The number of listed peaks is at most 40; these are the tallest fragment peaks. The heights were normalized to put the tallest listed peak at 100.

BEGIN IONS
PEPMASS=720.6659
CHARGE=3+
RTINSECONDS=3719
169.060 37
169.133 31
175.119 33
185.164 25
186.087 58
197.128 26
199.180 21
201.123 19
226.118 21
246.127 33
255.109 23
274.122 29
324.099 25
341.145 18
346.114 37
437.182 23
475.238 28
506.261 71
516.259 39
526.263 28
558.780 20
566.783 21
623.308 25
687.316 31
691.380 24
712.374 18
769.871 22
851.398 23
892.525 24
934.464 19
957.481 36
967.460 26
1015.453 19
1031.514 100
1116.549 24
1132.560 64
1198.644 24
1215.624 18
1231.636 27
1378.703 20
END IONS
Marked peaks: 506.261 is y4; 691.380 is y6; 934.464 is y8; 1031.514 is y9; 516.259 is y9^2; 1132.560 is y10; 566.783 is y10^2; 1231.636 is y11; 1378.703 is y12; 769.871 is y13^2; 851.398 is y14^2; 186.087 is b2; 346.114 is b3; 169.060 is b2-17; 201.123 is internal VT; 246.127 is internal C(+57.02)L-28; 274.122 is internal C(+57.02)L; 324.099 is internal YC(+57.02); 341.145 is internal PNE; 437.182 is internal C(+57.02)LY; 526.263 is internal PNEGK
Proposed sequence: GQC(+57.02)LYC(+57.02)FVTPNEGKPFDK
Conf.: 0.99
Could also be: none found
Calculated monoisotopic mass: 2158.9816 Da | Share of listed intensity explained: 61% | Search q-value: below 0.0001 | From protein: acetate--CoA ligase (100114726, A0A7M7G162) | Observed mass: 2158.976 Da | Order not shown by the fragments: G1-Q2, N11-E12, G13-K14, P15-K18

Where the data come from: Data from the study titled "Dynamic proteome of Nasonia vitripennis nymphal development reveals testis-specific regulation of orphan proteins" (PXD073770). Species of origin: Nasonia vitripennis. Protein cleavage by trypsin. Data acquired on Q Exactive HF.